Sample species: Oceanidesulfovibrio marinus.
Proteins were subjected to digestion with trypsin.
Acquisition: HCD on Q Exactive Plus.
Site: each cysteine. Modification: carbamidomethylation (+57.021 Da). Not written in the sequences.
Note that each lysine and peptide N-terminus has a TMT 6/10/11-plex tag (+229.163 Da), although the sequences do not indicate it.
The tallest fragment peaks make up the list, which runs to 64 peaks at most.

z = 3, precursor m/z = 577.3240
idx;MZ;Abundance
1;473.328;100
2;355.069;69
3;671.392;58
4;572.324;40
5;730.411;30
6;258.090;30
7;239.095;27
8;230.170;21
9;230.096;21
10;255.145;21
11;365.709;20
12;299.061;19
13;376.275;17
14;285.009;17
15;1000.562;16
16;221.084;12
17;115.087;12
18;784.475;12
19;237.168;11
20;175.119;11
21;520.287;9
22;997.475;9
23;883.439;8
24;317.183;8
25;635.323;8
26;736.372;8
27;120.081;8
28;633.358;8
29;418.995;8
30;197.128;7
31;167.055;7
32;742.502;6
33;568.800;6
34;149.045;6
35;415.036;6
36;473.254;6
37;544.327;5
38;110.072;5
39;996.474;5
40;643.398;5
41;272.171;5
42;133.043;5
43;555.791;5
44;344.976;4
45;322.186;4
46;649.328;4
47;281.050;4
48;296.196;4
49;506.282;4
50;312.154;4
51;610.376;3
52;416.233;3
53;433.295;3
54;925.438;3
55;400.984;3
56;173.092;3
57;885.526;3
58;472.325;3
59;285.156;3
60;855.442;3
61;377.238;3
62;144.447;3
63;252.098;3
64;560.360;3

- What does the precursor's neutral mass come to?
  1728.950 Da = 3 × (m/z − 1.00728).

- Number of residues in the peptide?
  The peptide has 12 residues.

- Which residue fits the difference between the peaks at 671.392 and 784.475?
  A residue mass of 113.084, that of leucine or isoleucine (L/I), matches the observed gap of 113.083.

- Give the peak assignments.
  376.275: y1
473.328: y2
237.168: y2^2+
633.358: y3
317.183: y3^2+
730.411: y4
365.709: y4^2+
416.233: b2
473.254: b3
572.324: b4
671.392: b5
784.475: b6
885.526: b7
544.327: a4
643.398: a5
230.096: PC-28 internal
258.090: PC internal
133.043: imm(C(cam))
230.170: intact tag

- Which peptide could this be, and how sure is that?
  #1 GEGVVITDPCPK [0.99]
Another precursor seems to contribute: FEETFPR (2+, m/z 577.81): y1 175.119, y2 272.171, b2 506.282, y4 520.287, b3 635.323, y5 649.328, b4 736.372, b5 883.439